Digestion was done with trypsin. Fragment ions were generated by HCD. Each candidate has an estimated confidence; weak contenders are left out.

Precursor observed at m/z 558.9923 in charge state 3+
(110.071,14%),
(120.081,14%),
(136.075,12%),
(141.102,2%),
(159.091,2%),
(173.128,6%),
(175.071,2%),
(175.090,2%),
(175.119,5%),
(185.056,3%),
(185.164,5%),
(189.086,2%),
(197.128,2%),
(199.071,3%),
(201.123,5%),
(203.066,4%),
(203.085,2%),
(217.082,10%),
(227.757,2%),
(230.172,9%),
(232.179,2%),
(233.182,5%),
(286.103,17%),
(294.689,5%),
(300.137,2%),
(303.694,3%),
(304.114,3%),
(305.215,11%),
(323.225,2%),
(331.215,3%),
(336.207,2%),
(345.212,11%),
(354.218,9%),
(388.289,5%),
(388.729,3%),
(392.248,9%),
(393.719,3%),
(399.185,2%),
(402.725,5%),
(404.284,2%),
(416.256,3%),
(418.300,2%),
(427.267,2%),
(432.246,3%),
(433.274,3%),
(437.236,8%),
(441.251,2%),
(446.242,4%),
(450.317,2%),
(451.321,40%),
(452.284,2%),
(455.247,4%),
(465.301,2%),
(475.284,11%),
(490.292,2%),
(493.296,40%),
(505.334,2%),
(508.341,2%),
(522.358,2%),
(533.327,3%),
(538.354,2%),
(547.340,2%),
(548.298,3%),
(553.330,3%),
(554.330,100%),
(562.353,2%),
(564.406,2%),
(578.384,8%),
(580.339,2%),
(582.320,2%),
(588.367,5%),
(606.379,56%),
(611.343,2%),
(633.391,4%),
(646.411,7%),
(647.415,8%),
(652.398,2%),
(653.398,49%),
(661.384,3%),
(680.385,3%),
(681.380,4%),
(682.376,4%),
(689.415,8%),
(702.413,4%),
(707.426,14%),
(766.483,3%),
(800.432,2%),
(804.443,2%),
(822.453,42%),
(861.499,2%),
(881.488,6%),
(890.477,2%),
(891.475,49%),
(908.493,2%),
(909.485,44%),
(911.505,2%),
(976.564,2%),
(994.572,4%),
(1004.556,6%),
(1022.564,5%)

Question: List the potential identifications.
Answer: (tmtpro)-STLTDSLVCK(tmtpro)
ID confidence: 0.99

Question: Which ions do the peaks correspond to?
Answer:
554.33,y(2)
606.38,b(3)
653.40,y(3)
891.48,b(6)-H2O
909.49,b(6)
822.45,b(5)
493.30,b(2)
451.32,y(1)
286.10,internal TDS-H2O
707.43,b(4)
475.28,b(2)-H2O
305.22,cleaved tag
217.08,internal TD
392.25,b(1)
689.42,b(4)-H2O
578.38,a(3)
1004.56,b(7)-H2O
881.49,a(6)
173.13,internal SL-CO
1022.56,b(7)
588.37,b(3)-H2O
201.12,internal SL
203.07,internal DS
994.57,a(7)
304.11,internal TDS
766.48,y(4)
199.07,internal TD-H2O
185.06,internal DS-H2O
175.07,internal DS-CO
465.30,a(2)
175.09,internal VC-CO
804.44,b(5)-H2O
203.09,internal VC
189.09,internal TD-CO